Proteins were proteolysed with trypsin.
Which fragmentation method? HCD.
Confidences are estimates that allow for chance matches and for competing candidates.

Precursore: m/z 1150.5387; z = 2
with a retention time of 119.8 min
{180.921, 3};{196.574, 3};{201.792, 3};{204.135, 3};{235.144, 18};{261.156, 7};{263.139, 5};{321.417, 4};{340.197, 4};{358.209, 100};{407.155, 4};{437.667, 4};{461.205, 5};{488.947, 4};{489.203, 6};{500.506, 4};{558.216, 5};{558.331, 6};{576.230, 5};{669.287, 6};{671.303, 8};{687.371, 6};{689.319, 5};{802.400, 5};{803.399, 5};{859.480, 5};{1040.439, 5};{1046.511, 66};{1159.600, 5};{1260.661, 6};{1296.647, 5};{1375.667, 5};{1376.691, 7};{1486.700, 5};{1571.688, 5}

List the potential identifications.
VYENYQQDTLPFDESLPGGK [very high, 99%]

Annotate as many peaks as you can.
y4 358.209
y10 1046.511
a2 235.144
y3 261.156
b4-NH3 489.203
b5 669.287
y6 558.331
y7 687.371
y12 1260.661
y13 1375.667
y14-NH3 1486.700
y11 1159.600
internal PFDESL 689.319
b2 263.139
b8 1040.439
y8+i 803.399
y8 802.400
internal PFDES 576.230
internal YEN 407.155
y4-H2O 340.197
y2 204.135

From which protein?
Fibronectin type-III domain-containing protein (Bd1117, Q6MNW3, Bdellovibrio bacteriovorus), residues 246 to 265.